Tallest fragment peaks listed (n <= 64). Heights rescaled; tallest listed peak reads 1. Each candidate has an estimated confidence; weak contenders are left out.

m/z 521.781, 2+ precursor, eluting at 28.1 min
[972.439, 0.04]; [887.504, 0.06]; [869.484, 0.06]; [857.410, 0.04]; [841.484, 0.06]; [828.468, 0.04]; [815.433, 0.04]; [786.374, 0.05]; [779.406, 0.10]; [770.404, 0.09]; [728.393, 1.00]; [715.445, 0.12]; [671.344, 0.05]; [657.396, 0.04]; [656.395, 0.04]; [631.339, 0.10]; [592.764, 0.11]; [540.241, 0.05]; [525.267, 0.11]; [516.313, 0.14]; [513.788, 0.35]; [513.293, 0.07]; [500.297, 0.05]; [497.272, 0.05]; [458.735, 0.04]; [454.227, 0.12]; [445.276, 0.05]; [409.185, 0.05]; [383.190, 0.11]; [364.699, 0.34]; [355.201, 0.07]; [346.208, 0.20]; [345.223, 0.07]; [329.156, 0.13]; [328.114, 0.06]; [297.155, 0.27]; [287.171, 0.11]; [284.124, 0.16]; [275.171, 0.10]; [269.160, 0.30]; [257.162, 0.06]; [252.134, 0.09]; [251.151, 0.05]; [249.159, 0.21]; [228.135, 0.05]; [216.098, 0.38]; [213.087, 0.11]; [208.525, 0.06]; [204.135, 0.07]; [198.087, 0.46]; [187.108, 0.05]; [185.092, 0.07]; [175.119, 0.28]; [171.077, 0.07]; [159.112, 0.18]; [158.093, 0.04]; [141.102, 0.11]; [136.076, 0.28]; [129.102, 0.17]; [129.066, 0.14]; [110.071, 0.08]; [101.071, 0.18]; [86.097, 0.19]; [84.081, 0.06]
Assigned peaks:
204.135	y2
275.171	y3
346.208	y4
445.276	y5
516.313	y6
631.339	y7
728.393	y8
364.699	y8^2
129.066	b2
216.098	b3
129.102	y1-H2O
187.108	y2-NH3
257.162	y3-H2O
198.087	b3-H2O
297.155	b4-H2O
101.071	a2
185.092	int(PD-CO)
213.087	int(PD)
284.124	int(PDA)
383.190	int(VPDA)
454.227	int(PDAVA)
525.267	int(PDAVAA)
84.081	immonium K-NH3
Proposed sequence: GASVPDAVAAGK
Match probability: 99%
PTMs: none
Molecular formula: C44H75N13O16
Bonds covered: 9 of 11
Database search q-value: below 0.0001
Protein match: Phosphomethylpyrimidine kinase (RAM_44000, A0A9R0P6R9)
Protein positions: 226-237
Neutral mass: 1041.547 Da
Order not shown by the fragments: G1-A2, G11-K12
Likely co-fragmented peptide: RGDAITGVVR/2 at m/z 522.30, with y1 175.119, b3 329.156, b7 671.344, y7 715.445, b9 869.484

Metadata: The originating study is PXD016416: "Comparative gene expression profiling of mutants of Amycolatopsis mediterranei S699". The sample under study is from Amycolatopsis mediterranei S699. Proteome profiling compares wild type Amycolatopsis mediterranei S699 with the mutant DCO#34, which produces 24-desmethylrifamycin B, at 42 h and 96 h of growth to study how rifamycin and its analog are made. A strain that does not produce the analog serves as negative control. Recorded for this sample: material: cells. The digest was prepared with trypsin. MS/MS acquired on Q Exactive.